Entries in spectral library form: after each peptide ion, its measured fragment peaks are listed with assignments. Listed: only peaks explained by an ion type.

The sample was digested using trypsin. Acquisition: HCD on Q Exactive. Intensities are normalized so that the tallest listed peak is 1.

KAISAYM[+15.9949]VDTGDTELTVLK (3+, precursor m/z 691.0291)
147.113 (0.24) (y1)
159.076 (0.11) (SA internal)
173.129 (0.10) (IS-CO internal)
183.113 (0.08) (b2-NH3)
199.071 (0.08) (DT-H2O internal)
200.140 (0.08) (b2)
201.123 (0.12) (IS internal)
215.103 (0.14) (VD internal)
217.082 (0.20) (DT internal)
219.117 (0.11) (M[+15.9949]V-CO internal)
231.098 (0.08) (TE internal)
247.111 (0.10) (M[+15.9949]V internal)
256.093 (0.08) (DTG-H2O internal)
260.197 (0.30) (y2)
274.103 (0.12) (DTG internal)
295.213 (0.10) (b3-H2O)
296.197 (0.10) (b3-NH3)
311.106 (0.13) (YM[+15.9949] internal)
313.224 (0.21) (b3)
322.140 (0.09) (SAY internal)
359.265 (0.14) (y3)
362.138 (0.11) (M[+15.9949]VD internal)
391.199 (0.24) (b7++)
400.256 (0.08) (b4)
460.313 (0.29) (y4)
469.176 (0.18) (SAYM[+15.9949] internal)
471.293 (0.44) (b5)
525.202 (0.08) (YM[+15.9949]VD internal)
573.397 (0.20) (y5)
606.363 (0.09) (a6)
616.346 (0.12) (b6-H2O)
634.357 (1.00) (b6)
702.439 (0.16) (y6)
717.395 (0.20) (b7-CH4SO)
781.391 (0.41) (b7)
803.487 (0.27) (y7)
816.461 (0.08) (b8-CH4SO)
880.459 (0.13) (b8)
881.466 (0.13) (b8 isotope)
918.515 (0.21) (y8)
975.537 (0.40) (y9)
995.487 (0.14) (b9)
1076.586 (0.30) (y10)
1173.602 (0.12) (y11-H2O)
1191.616 (0.21) (y11)
1290.672 (0.09) (y12)
Confidence in the match: very high, 99%

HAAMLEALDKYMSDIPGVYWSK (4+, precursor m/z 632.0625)
181.108 (0.14) (a2)
185.128 (0.06) (AL internal)
201.123 (0.15) (LD-CO internal)
209.103 (0.53) (b2)
215.139 (0.06) (LE-CO internal)
216.134 (0.06) (y2-H2O)
229.118 (0.13) (LD internal)
234.144 (0.21) (y2)
243.134 (0.05) (LE internal)
244.129 (0.09) (DK internal)
254.149 (0.25) (PGV internal)
262.130 (0.17) (b3-H2O)
280.140 (0.19) (b3)
320.160 (0.07) (GVY internal)
334.106 (0.05) (MSD internal)
350.150 (0.07) (YW internal)
411.180 (0.21) (b4)
417.213 (0.13) (PGVY internal)
418.718 (1.00) (y7++)
496.271 (0.06) (a5)
524.265 (0.19) (b5)
583.288 (0.25) (y4)
603.292 (0.08) (PGVYW internal)
613.304 (0.06) (b11-H2O++)
622.310 (0.10) (b11++)
653.307 (0.26) (b6)
682.357 (0.10) (y5)
690.320 (0.07) (PGVYWS internal)
724.343 (0.26) (b7)
739.377 (0.46) (y6)
779.856 (0.05) (b14-H2O++)
788.860 (0.30) (b14++)
836.429 (0.76) (y7)
952.455 (0.18) (b9)
1080.549 (0.05) (b10)
1081.545 (0.05) (b10 isotope)
Confidence in the match: very high, 99%

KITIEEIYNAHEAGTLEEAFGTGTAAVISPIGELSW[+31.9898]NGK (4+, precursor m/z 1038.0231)
301.150 (0.07) (y3-NH3)
318.177 (0.08) (y3)
397.207 (0.09) (PIGE internal)
519.219 (0.07) (y4-NH3)
536.246 (0.11) (y4)
566.785 (0.21) (y10++)
597.323 (0.06) (PIGELS internal)
610.301 (0.14) (y11++)
623.278 (0.30) (y5)
681.339 (0.06) (b18+++)
705.018 (0.08) (b19+++)
721.370 (0.08) (b12++)
736.361 (0.22) (y6)
756.887 (0.06) (b13++)
826.917 (0.07) (b15-H2O++)
827.488 (0.08) (b7)
835.922 (0.13) (b15++)
865.405 (0.08) (y7)
883.458 (0.06) (b16-H2O++)
883.959 (0.08) (b16-NH3++)
892.464 (0.14) (b16++)
922.425 (0.45) (y8)
956.984 (0.25) (b17++)
1021.507 (0.32) (b18++)
1035.512 (0.12) (y9)
1048.018 (0.07) (b19-H2O++)
1048.520 (0.13) (b19-NH3++)
1057.025 (0.62) (b19++)
1057.527 (0.88) (b19++ isotope)
1114.553 (0.06) (y10-H2O)
1115.539 (0.11) (y10-NH3)
1130.560 (0.25) (b20++)
1132.562 (1.00) (y10)
1159.071 (0.14) (b21++)
1200.583 (0.07) (b22-H2O++)
1201.585 (0.11) (y11-H2O)
1209.594 (0.06) (b22++)
1210.095 (0.10) (b22++ isotope)
1219.594 (0.87) (y11)
1279.619 (0.06) (b24-H2O++)
1315.651 (0.12) (y12-NH3)
1324.148 (0.06) (b25++)
1332.678 (0.49) (y12)
1359.665 (0.12) (b26++)
1360.168 (0.25) (b26++ isotope)
1409.199 (0.06) (b27++)
1409.699 (0.13) (b27++ isotope)
1431.748 (0.17) (y13)
1502.783 (0.15) (y14)
Confidence in the match: high, 90%